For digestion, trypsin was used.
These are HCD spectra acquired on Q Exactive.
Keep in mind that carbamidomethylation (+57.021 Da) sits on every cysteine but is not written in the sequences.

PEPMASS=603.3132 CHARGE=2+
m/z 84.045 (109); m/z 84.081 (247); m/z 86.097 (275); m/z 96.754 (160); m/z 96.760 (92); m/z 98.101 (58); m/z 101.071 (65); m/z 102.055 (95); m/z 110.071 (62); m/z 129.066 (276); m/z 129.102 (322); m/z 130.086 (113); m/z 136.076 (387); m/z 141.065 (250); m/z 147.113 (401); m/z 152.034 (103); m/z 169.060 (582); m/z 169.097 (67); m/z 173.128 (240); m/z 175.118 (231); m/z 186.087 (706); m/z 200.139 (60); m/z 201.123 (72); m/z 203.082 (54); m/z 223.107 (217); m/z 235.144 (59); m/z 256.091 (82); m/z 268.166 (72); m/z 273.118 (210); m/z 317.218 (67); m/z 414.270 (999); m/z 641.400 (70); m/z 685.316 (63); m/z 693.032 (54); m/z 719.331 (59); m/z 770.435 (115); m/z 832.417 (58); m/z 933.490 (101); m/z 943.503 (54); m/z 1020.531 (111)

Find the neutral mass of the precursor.
It is 1204.612 Da, since (m/z − 1.00728) × 2 gives that value.

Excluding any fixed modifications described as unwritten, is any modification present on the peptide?
No, there is none to report.

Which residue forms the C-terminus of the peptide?
K = lysine.

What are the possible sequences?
{"GQSYENIPAVK": 0.99}

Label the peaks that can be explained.
y(1) = 147.113, y(3) = 317.218, y(4) = 414.270, y(6) = 641.400, y(7) = 770.435, y(8) = 933.490, y(9) = 1020.531, b(2) = 186.087, b(3) = 273.118, y(1)-H2O = 129.102, y(1)-NH3 = 130.086, b(2)-NH3 = 169.060, b(3)-NH3 = 256.091, int(PA) = 169.097, int(PAV) = 268.166, immonium E-H2O = 84.045, immonium K-NH3 = 84.081, immonium L/I = 86.097, immonium Q = 101.071, immonium E = 102.055, immonium Y = 136.076

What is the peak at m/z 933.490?
m/z 933.490 is labelled y(8), which refers to the last 8 residues (YENIPAVK), charge 1+.

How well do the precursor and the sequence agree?
The computed m/z is 603.3117; the error is therefore +2.5 ppm.

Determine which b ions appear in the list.
b2 and b3.